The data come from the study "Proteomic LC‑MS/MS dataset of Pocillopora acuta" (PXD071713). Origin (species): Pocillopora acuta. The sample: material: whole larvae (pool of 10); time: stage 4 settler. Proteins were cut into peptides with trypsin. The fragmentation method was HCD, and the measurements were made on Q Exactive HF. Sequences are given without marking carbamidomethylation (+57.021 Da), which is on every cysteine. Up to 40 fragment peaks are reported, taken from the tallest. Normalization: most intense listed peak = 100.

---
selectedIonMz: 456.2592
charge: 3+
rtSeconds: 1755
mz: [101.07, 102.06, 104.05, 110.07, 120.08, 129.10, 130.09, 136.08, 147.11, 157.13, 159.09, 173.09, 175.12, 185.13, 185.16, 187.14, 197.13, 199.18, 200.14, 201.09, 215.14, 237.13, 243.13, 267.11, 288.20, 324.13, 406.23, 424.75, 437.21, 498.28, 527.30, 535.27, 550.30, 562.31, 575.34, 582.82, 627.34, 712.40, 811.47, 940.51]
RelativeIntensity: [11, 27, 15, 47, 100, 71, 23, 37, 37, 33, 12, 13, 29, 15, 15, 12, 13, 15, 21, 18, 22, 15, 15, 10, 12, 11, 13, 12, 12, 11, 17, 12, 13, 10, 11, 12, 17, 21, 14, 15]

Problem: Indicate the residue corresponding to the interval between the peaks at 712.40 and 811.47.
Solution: The gap amounts to 99.07; the matching residue is valine (V) at residue mass 99.07.

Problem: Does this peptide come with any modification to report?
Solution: None to report.

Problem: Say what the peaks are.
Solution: Imm-E at 102.06, Imm-H at 110.07, y1-H2O at 129.10, y1-NH3 at 130.09, y1 at 147.11, a2 at 157.13, b2 at 185.13, y7(2+) at 406.23, y9(2+) at 527.30, y5 at 575.34, y10-H2O(2+) at 582.82, y11(2+) at 627.34, y6 at 712.40, y7 at 811.47, y8 at 940.51

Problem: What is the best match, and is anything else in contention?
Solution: IAELEVHLESVK (0.99)